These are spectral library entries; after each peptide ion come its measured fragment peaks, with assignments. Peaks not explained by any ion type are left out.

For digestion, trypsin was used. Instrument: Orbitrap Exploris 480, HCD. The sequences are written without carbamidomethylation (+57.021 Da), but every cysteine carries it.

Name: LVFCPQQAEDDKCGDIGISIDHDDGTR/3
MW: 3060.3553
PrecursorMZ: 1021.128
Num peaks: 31
120.081 32 imm(F)
185.165 59 a2
213.160 60 b2
280.111 10 internal FC-CO
308.106 25 internal FC
333.188 45 y3
354.177 9 internal PQQ
360.229 23 b3
448.215 33 y4
492.265 11 a4
508.226 9 y9++
520.259 15 b4
563.242 10 y5
649.820 12 y12++
669.283 9 internal PQQAED
700.302 43 y6
815.328 28 y7
879.910 9 y16++
901.386 25 y24+++
928.414 11 y8
937.423 12 y17++
950.411 27 y25+++
1015.448 39 y9
1094.982 18 y20++
1150.499 10 y21-NH3++
1185.552 21 y11
1262.558 17 y23-H2O++
1271.560 100 y23++
1298.632 12 y12
1351.578 22 y24++
1425.112 27 y25++
ID confidence: 0.99